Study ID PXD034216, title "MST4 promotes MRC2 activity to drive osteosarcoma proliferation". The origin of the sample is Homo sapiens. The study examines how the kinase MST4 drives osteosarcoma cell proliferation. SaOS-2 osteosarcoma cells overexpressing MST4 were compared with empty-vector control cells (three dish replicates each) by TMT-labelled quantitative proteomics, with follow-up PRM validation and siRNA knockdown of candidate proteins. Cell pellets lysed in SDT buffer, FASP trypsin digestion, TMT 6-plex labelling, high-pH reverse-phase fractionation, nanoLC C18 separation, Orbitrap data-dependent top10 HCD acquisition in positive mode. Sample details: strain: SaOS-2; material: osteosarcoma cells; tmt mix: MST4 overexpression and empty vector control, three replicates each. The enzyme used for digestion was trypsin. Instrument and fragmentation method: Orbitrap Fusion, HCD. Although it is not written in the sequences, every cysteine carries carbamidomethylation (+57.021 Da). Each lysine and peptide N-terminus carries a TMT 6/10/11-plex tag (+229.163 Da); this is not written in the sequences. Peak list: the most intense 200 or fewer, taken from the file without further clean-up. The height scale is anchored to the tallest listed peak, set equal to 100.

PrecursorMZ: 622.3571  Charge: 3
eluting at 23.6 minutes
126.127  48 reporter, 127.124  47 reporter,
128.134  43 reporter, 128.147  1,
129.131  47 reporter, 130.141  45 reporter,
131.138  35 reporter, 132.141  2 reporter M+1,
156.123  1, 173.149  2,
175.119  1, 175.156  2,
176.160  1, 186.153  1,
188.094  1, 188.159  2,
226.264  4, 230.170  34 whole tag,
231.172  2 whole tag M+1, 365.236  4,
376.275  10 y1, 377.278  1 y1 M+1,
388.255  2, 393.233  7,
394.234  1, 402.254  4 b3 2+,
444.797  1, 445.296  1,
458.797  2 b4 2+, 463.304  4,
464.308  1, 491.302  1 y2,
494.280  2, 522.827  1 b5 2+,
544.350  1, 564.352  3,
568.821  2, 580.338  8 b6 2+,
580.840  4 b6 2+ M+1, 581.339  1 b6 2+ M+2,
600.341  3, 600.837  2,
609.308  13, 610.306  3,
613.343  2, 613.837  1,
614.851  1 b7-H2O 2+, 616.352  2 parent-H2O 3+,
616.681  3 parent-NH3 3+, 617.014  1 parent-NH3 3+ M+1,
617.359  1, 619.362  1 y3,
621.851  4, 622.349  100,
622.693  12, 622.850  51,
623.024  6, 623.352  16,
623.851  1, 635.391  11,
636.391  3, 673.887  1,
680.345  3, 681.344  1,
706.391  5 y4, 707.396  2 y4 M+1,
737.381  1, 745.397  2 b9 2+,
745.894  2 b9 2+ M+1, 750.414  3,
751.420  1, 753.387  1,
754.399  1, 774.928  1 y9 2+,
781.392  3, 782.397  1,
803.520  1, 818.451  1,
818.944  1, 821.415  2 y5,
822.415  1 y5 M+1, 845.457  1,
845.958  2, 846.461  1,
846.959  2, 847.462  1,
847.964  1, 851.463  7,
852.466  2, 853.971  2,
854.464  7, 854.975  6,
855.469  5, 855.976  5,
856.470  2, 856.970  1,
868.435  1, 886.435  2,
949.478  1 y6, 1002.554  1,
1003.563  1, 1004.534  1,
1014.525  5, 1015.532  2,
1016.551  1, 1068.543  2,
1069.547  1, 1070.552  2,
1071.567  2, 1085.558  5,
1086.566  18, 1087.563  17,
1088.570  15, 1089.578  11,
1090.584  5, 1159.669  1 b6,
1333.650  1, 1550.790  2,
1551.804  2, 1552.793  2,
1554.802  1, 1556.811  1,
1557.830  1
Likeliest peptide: SKELQDSQDK [99%]
Modified residues: only the fixed ones | Formula: C71[13C]12H140N17[15N]3O27 | Precursor mass error: -0.8 ppm | Explained intensity: 45% | Backbone bonds with an ion: 8 of 9 | Source protein: Citron Rho-interacting kinase (CIT, O14578) | Species: Homo sapiens | Measured neutral mass: 1864.049 Da